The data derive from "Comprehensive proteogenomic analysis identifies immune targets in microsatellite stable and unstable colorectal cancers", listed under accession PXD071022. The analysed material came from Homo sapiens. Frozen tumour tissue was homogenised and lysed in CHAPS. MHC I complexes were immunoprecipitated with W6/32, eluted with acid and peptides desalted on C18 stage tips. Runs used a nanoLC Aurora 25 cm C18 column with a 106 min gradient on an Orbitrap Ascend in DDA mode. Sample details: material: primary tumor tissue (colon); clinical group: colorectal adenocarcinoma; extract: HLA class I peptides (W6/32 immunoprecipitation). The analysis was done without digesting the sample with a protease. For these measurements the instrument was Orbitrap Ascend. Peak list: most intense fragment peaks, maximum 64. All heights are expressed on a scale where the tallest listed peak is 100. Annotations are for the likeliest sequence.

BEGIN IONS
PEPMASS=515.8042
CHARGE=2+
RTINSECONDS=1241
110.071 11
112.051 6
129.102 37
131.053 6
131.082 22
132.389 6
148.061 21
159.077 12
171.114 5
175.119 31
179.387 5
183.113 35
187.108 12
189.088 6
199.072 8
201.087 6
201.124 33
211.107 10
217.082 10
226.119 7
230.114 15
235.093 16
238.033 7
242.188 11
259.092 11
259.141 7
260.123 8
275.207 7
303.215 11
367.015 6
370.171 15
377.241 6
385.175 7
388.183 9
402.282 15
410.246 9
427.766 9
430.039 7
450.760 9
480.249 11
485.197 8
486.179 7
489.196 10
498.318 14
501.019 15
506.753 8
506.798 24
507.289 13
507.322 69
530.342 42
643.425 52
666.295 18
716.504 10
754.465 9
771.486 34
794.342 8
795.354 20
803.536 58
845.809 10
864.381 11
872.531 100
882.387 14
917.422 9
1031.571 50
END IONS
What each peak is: [(175.119, "y1 +R"), (303.215, "y2 +K"), (402.282, "y3 +V"), (530.342, "y4 +Q"), (643.425, "y5 +I"), (771.486, "y6 +Q"), (872.531, "y7 +T"), (159.077, "b2 +SA"), (260.123, "b3 +T"), (388.183, "b4 +Q"), (754.465, "y6-NH3"), (427.766, "y7-H2O++"), (370.171, "b4-H2O"), (131.082, "a2"), (506.798, "parent-H2O++"), (507.289, "parent-NH3++")]
Rank 1: SATQIQVKR
Certainty: 99%
Chemical formula: C43H79N15O14
Theoretical neutral mass: 1029.5931 Da
Intensity explained: 37%
Bonds covered: 7 of 8
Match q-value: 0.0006
From protein: Spectrin alpha chain, non-erythrocytic 1 (SPTAN1, Q13813)
Residues: 328-336
Organism: Homo sapiens
Observed mass: 1029.594 Da
Residues the ladder does not order: S1-A2